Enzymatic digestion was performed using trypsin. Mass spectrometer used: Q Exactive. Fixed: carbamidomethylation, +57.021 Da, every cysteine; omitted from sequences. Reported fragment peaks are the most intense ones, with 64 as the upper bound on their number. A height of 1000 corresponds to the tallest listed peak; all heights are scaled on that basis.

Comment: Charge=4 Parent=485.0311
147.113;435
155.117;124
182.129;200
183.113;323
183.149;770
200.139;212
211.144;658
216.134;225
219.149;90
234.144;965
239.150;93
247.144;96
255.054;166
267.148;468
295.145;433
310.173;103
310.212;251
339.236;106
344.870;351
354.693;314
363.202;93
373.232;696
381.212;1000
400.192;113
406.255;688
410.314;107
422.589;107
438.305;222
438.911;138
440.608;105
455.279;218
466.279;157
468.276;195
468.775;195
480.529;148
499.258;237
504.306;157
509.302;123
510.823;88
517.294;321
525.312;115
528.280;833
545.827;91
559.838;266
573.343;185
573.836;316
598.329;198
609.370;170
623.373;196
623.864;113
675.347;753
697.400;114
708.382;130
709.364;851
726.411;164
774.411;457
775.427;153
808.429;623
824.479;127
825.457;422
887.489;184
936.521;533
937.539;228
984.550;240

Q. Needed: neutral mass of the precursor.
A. 1936.095 Da, which is the difference m/z − 1.00728 multiplied by 4.

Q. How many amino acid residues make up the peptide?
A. Residue count: 16.

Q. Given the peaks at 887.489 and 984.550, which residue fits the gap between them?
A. The gap comes to 97.061. The residue that fits is proline (P), residue mass 97.053.

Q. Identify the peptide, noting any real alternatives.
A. QVVRQDVKPLVFFFSK
Reliability: very strong, 99%

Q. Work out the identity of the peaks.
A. 147.113 = y1 | 183.149 = internal PL-CO | 200.139 = a2 | 211.144 = internal PL | 216.134 = y2-H2O | 219.149 = internal VF-CO | 234.144 = y2 | 247.144 = internal VF | 267.148 = internal FF-CO | 295.145 = internal FF | 310.173 = b3-NH3 | 310.212 = internal PLV | 339.236 = internal KPL | 354.693 = b6-H2O^2 | 363.202 = y3-H2O | 381.212 = y3 | 400.192 = internal RQD | 438.305 = internal VKPL | 466.279 = b4-NH3 | 468.276 = b8-H2O^2 | 468.775 = b8-H2O^2+i | 480.529 = p-H2O^4 | 499.258 = internal VRQD | 517.294 = b9-NH3^2 | 528.280 = y4 | 573.343 = b10-H2O^2 | 573.836 = b10-NH3^2 | 623.373 = b11-NH3^2 | 675.347 = y5 | 708.382 = b6-H2O | 709.364 = b6-NH3 | 774.411 = y6 | 808.429 = b7-NH3 | 825.457 = b7 | 887.489 = y7 | 936.521 = b8-NH3 | 984.550 = y8

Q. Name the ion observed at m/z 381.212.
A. The peak at m/z 381.212 comes from y3, that is, the last 3 residues (FSK), charge 1+.

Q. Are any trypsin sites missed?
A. Yes, 1: after R4.